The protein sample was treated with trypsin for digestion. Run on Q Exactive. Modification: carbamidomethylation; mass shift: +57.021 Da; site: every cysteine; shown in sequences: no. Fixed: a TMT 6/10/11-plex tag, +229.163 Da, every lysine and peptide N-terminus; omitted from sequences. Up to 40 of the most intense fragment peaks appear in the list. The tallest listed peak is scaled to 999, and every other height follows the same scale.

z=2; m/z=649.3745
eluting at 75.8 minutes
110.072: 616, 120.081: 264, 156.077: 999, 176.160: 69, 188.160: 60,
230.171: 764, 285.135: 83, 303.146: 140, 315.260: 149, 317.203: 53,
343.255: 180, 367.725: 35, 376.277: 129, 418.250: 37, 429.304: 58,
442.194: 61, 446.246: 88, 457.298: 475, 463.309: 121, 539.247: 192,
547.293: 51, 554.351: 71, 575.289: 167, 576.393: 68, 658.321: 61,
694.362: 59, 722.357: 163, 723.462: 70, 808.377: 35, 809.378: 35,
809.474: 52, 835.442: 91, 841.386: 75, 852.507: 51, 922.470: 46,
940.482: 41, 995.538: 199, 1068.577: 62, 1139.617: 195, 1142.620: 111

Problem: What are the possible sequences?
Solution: SEEFLSK
Conf.: confident

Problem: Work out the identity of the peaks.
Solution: 120.081 = F immonium; 230.171 = cleaved tag; 317.203 = b1; 376.277 = y1; 418.250 = a2; 446.246 = b2; 463.309 = y2; 547.293 = a3; 575.289 = b3; 576.393 = y3; 694.362 = a4; 722.357 = b4; 723.462 = y4; 835.442 = b5; 852.507 = y5; 922.470 = b6

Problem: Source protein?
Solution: GMP synthase [glutamine-hydrolyzing] (GUA1, P38625), residues 287 to 293.

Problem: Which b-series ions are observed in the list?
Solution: b1, b2, b3, b4, b5 and b6.

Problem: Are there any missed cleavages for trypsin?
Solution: It has none.

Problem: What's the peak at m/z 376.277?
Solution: mz=376.277; ion=y1; description=the last residue (K), charge 1+